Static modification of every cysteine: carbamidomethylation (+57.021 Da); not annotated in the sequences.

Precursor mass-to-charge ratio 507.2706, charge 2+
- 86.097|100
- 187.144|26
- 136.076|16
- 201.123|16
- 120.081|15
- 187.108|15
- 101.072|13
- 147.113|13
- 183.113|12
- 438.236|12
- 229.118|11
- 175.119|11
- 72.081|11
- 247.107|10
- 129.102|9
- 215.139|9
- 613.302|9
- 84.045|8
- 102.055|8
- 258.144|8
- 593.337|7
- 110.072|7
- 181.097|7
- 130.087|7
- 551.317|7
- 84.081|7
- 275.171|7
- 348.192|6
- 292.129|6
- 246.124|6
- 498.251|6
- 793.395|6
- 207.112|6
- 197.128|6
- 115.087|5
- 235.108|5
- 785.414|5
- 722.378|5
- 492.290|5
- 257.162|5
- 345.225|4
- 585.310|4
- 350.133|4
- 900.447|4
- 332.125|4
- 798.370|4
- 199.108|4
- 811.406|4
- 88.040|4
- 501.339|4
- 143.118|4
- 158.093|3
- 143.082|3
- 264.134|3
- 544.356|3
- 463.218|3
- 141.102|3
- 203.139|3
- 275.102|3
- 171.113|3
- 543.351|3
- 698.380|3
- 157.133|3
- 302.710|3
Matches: {"LN(+0.98)SFIYQK": "99%"}
Formula: C48H72N10O14
Calculated mass: 1012.5229 Da
Share of listed intensity explained: 57%
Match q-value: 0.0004
Protein match: Aminopeptidase-like protein AC3.5 (AC3.5, Q17405)
Protein positions: 826-833
Taxon: Caenorhabditis elegans
Precursor neutral mass: 1012.527 Da
Fragment assignments: 84.045 immonium Q-17; 84.081 immonium K-17; 86.097 immonium L/I; 101.072 immonium Q; 120.081 immonium F; 129.102 y1-18; 130.087 y1-17; 136.076 immonium Y; 147.113 y1; 201.123 a2; 207.112 int. SF-28; 229.118 b2; 235.108 int. SF; 257.162 y2-18; 258.144 y2-17; 264.134 int. YQ-28; 275.171 y2; 292.129 int. YQ; 332.125 int. N(+0.98)SF-18; 348.192 int. SFI; 350.133 int. N(+0.98)SF; 438.236 y3; 463.218 b4; 551.317 y4; 698.380 y5; 785.414 y6; 900.447 y7

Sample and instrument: Organisms in this study: Caenorhabditis elegans and Homo sapiens. The digest was prepared with trypsin. Measured on Q Exactive HF (HCD).